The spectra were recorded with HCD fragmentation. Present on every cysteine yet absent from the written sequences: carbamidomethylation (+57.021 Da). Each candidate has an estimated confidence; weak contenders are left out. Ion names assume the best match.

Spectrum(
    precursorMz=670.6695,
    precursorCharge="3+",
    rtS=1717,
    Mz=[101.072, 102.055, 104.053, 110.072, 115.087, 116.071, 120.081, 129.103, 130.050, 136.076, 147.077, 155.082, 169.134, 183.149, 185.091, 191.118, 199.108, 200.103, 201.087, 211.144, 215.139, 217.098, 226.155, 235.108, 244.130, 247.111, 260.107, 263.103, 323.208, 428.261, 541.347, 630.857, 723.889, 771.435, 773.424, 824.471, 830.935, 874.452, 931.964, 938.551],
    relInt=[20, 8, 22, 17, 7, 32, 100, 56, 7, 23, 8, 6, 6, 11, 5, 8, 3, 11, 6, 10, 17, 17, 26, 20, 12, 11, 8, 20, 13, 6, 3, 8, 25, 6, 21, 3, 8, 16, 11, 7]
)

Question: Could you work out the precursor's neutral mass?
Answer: Mass (neutral) 2008.987 Da, computed as (m/z − 1.00728) × 3.

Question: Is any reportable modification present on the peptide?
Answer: The answer is no.

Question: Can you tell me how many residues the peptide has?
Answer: 18 amino acid residues.

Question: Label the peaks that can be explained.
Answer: 102.06 -> E immonium | 120.08 -> F immonium | 136.08 -> Y immonium | 215.14 -> y(2) | 235.11 -> a(2) | 263.10 -> b(2) | 428.26 -> y(4) | 541.35 -> y(5) | 630.86 -> y(11)^2+ | 723.89 -> y(13)^2+ | 771.44 -> y(7) | 773.42 -> y(14)^2+ | 830.94 -> y(15)^2+ | 874.45 -> y(16)^2+ | 931.96 -> y(17)^2+

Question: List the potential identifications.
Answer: FDSDVGEYRAVTELGRPV
Reliability: 99%

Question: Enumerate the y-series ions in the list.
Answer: y2, y4, y5, y7, y11, y13, y14, y15, y16 and y17.